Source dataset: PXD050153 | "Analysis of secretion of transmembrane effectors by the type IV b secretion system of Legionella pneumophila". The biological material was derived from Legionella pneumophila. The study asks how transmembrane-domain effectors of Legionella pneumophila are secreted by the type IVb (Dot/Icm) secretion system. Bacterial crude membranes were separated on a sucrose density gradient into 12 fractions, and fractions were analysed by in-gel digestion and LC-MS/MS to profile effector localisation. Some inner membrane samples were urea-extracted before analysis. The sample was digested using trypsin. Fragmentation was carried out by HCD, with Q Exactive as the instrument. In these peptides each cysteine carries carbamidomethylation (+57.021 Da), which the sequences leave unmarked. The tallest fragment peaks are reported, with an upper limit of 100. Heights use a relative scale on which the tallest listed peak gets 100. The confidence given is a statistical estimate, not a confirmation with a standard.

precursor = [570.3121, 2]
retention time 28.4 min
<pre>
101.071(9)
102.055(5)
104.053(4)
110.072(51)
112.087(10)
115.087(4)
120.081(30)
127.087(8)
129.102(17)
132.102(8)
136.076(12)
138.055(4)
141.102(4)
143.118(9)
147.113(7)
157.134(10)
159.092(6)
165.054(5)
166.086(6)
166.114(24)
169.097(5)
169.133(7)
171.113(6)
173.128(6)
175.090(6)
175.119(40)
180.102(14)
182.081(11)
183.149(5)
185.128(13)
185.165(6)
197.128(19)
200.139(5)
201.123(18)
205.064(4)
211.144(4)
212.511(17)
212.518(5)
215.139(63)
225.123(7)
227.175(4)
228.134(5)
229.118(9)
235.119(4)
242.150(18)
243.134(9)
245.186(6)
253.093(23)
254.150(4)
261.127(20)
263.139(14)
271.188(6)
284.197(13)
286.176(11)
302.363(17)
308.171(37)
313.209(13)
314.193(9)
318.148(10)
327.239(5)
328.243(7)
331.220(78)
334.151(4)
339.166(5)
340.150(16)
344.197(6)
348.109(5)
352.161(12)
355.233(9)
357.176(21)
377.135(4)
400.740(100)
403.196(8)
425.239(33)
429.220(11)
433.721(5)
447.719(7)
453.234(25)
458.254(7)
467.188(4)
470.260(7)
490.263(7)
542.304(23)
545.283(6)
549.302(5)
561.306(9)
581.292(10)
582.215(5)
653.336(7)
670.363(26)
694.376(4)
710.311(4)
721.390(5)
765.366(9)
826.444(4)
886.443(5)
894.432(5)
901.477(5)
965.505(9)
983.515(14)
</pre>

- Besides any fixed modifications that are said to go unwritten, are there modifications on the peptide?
  Yes, list cyclisation to pyroglutamate on the N-terminus.

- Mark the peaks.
  101.071,imm Q
112.087,imm R-NH3
175.119,y1
197.128,a2
225.123,b2
313.209,y2-H2O
314.193,y2-NH3
331.220,y2
340.150,b3
344.197,y5²⁺
355.233,int IQL
357.176,int DIQ
400.740,y6²⁺
425.239,a4
429.220,y3-NH3
453.234,b4
458.254,y7²⁺
470.260,int IDIQ
542.304,y4-NH3
561.306,precursor-H2O²⁺
581.292,b5
670.363,y5-NH3
694.376,b6
965.505,b8

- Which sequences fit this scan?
  (pyro)-QIDIQLDRR (confident, 99%)

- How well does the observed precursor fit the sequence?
  Theoretical m/z 570.3120; mass error +0.2 ppm.

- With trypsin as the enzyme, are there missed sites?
  1, on the C-terminal side of R8.

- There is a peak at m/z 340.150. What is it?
  The identity of the m/z 340.150 peak is b3: the first 3 residues (QID), charge 1+.